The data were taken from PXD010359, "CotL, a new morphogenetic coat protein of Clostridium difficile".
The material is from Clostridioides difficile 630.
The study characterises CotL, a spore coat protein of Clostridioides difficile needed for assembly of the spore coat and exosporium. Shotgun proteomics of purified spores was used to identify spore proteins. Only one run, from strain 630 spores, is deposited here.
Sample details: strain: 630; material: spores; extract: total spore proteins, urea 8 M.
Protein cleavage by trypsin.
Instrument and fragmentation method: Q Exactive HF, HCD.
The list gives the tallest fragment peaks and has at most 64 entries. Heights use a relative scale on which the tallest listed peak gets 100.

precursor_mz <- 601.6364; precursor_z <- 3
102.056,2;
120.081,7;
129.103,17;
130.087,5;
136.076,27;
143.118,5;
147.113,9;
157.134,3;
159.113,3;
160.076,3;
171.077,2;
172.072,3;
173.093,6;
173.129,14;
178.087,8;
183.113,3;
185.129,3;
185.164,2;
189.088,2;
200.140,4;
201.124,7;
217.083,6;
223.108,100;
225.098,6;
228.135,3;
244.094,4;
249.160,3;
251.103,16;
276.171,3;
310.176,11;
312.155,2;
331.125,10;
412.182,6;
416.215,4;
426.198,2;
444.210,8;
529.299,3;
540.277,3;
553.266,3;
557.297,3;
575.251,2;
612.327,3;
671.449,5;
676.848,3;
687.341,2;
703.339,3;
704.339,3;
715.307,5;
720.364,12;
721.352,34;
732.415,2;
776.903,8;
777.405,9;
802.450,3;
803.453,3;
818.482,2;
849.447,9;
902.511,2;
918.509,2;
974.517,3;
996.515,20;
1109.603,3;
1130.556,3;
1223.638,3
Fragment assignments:
- 147.113: y1
- 310.176: y2
- 553.266: y4
- 721.352: y6
- 849.447: y7
- 996.515: y8
- 1109.603: y9
- 1223.638: y10
- 612.327: y10^2
- 676.848: y11^2
- 720.364: y12^2
- 776.903: y13^2
- 251.103: b2
- 129.103: y1-H2O
- 130.087: y1-NH3
- 703.339: y6-H2O
- 223.108: a2
- 173.129: int(LS-CO)
- 183.113: int(LS-H2O)
- 189.088: int(SE-CO)
- 200.140: int(NI-CO)
- 201.124: int(LS)
- 217.083: int(SE)
- 228.135: int(NI)
- 244.094: int(EN)
- 276.171: int(FK)
- 331.125: int(SEN)
- 412.182: int(PANE)
- 444.210: int(LSEN)
- 102.056: E immonium
- 120.081: F immonium
- 136.076: Y immonium
- 777.405: y13^2+i
Proposed sequence: SYLSENIFKPANEYK - confident, 99%
Monoisotopic mass: 1801.8887 Da
Precursor error: -0.7 ppm
Bond coverage: 11 of 14
Source protein: Peptidase, M1 family (CD630_36520, Q181Q6)
Location: 385-399
Organism: Clostridioides difficile
Order not shown by the fragments: S1-Y2, P10-A11, N12-E13